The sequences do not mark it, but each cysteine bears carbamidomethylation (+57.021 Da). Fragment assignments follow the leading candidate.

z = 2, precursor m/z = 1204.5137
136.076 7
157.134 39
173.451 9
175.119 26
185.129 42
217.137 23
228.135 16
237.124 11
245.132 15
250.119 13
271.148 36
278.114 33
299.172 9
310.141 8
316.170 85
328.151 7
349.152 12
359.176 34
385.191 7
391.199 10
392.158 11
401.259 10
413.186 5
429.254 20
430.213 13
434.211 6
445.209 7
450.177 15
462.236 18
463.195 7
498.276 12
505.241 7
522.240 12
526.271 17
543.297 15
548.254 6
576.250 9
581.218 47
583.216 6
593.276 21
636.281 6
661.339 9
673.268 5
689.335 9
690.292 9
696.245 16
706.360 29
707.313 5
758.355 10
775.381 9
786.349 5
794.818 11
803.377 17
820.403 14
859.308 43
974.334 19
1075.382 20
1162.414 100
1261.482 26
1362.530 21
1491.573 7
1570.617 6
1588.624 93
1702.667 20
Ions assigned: y1 (175.119) | y3 (450.177) | y4 (581.218) | y5 (696.245) | y6 (859.308) | y7 (974.334) | y8 (1075.382) | y9 (1162.414) | y10 (1261.482) | y11 (1362.530) | y12 (1491.573) | y13 (1588.624) | y13++ (794.818) | y14 (1702.667) | b2 (185.129) | b3 (316.170) | b4 (429.254) | b5 (543.297) | b6 (706.360) | b7 (820.403) | y13-H2O (1570.617) | b5-NH3 (526.271) | b6-NH3 (689.335) | b7-NH3 (803.377) | a2 (157.134) | a4 (401.259) | internal IM-CO (217.137) | internal IN (228.135) | internal IM (245.132) | internal NY-CO (250.119) | internal NY (278.114) | internal PET-H2O (310.141) | internal PET (328.151) | internal MIN (359.176) | internal INY (391.199) | internal NYN (392.158) | internal INYN (505.241) | internal MINY (522.240) | Imm-Y (136.076)
Candidate sequences: {"AIMINYNPETVSTDYDMCDR": "99%"}
Elemental formula: C100H154N26O37S3
Precursor error: -0.1 ppm
Cleavages seen: 17 of 19
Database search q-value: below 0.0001
Neutral mass: 2407.013 Da

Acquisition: Sample details: organism: mouse cecal microbiota; treatment: 100% U-13C glucose labelling; medium: deoxygenated M9 medium with 0.3 g/L sodium thioglycolate; setting: anaerobic incubation. The enzyme used for digestion was trypsin. MS instrument: Orbitrap Fusion Lumos | fragmentation: HCD.